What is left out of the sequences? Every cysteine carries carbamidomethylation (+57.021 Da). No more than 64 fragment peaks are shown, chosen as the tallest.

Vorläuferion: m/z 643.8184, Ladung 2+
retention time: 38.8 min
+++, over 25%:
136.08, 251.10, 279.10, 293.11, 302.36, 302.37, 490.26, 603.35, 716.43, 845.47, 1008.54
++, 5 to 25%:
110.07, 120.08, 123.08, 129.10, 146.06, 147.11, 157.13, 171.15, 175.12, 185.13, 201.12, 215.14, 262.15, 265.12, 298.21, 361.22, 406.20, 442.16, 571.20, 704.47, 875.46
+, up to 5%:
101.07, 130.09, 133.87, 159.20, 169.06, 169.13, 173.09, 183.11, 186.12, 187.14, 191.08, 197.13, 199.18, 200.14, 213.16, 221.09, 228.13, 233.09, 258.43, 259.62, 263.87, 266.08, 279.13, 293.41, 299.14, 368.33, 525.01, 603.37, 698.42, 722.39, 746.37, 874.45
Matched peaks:
Imm-Y: 136.08
y1: 175.12
a2: 251.10
y2: 262.15
int YE-CO: 265.12
b2: 279.10
int YE: 293.11
y3: 361.22
int YEL: 406.20
b3: 442.16
y4: 490.26
b4: 571.20
y5: 603.35
y6-H2O: 698.42
y6: 716.43
y7: 845.47
y8: 1008.54
Putative peptide: DYYELLEVSR - high, 99%
Modifications: none; Elemental formula: C58H87N13O20; Calculated monoisotopic mass: 1285.6190 Da; Error: +2.5 ppm; Bond coverage: 8 of 9; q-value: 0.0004; From protein: Chaperone protein DnaJ (dnaJ, P50025); Organism: Legionella pneumophila; Stretches of unproven order: D1-Y2

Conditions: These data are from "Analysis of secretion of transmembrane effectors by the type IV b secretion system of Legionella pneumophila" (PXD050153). Sampled organism(s): Legionella pneumophila. Protease used: trypsin. Run on Q Exactive, fragmented with HCD.